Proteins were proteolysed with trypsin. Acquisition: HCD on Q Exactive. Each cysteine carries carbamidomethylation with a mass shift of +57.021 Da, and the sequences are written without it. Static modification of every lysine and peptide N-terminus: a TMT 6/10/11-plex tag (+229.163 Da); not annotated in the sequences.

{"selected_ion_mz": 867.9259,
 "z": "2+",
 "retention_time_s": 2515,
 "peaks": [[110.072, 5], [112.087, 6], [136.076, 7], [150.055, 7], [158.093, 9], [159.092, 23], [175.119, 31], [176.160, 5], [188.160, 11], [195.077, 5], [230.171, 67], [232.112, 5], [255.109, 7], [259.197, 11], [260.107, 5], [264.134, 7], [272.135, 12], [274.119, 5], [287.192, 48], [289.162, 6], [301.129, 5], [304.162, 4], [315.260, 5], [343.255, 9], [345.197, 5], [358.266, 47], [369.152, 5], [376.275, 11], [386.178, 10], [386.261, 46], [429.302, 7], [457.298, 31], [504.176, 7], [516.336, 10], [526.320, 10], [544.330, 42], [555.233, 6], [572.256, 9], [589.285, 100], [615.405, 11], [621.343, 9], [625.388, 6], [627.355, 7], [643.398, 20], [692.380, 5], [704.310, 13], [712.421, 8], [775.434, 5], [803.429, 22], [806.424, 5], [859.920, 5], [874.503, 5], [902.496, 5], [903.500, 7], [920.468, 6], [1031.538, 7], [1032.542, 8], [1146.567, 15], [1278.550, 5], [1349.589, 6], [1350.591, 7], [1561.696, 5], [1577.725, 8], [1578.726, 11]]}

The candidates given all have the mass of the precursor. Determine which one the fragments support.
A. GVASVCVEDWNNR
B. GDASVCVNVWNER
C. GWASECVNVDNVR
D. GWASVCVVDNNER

Candidate A.

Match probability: 0.99
Interpreted peaks:
R-NH3 immonium	112.087
y1-NH3	158.093
W immonium	159.092
y1	175.119
whole tag	230.171
int VC-CO	232.112
a1	259.197
int VC	260.107
y2-NH3	272.135
b1	287.192
y2	289.162
int WN	301.129
a2	358.266
y3-NH3	386.178
b2	386.261
a3	429.302
b3	457.298
int CVED	504.176
a4	516.336
b4-H2O	526.320
b4	544.330
y4-NH3	572.256
y4	589.285
a5	615.405
b5-H2O	625.388
b5	643.398
y5	704.310
a6	775.434
b6	803.429
a7	874.503
b7	902.496
b8	1031.538
b8 M+1	1032.542
b9	1146.567
y10	1278.550
y11	1349.589
y11 M+1	1350.591